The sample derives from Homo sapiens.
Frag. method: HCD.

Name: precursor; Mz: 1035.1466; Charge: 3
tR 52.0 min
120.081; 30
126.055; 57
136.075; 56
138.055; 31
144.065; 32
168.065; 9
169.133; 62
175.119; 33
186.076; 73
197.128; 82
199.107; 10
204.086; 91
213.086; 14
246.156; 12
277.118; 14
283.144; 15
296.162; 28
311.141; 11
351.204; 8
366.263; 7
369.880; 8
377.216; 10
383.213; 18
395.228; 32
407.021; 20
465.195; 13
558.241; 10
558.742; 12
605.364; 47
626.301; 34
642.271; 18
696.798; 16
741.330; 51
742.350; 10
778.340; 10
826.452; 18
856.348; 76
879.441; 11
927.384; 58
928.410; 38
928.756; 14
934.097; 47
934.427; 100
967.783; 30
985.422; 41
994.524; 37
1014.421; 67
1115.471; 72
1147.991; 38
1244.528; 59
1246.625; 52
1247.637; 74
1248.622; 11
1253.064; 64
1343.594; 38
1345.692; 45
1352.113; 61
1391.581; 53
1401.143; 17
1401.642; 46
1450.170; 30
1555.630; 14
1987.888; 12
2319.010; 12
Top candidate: [+43.0058]-M[+15.9949]IPPTPLPTNDVDVYFETSADDNEHAR [90%]
Modified residues: carbamylation on the N-terminus and oxidation on M1
Elemental formula: C133H199N35O49S
Calculated mass: 3102.3877 Da
Precursor error: +9.8 ppm
Measured neutral mass: 3102.418 Da
Fragment annotation:
* 120.08 = Imm-F
* 136.08 = Imm-Y
* 175.12 = y1
* 199.11 = internal PT
* 246.16 = y2
* 277.12 = internal FE
* 283.14 = internal YF-CO
* 296.16 = internal PPT
* 311.14 = internal YF
* 383.21 = y3
* 465.20 = internal FETS
* 558.24 = y10²⁺
* 558.74 = y10²⁺ 13C
* 626.30 = y5
* 642.27 = internal PTNDVD
* 741.33 = y6
* 856.35 = y7
* 927.38 = y8
* 934.10 = y25³⁺
* 934.43 = y25³⁺ 13C
* 1014.42 = y9
* 1115.47 = y10
* 1147.99 = y20²⁺
* 1244.53 = y11
* 1253.06 = y22²⁺
* 1343.59 = y24-NH3²⁺
* 1352.11 = y24²⁺
* 1391.58 = y12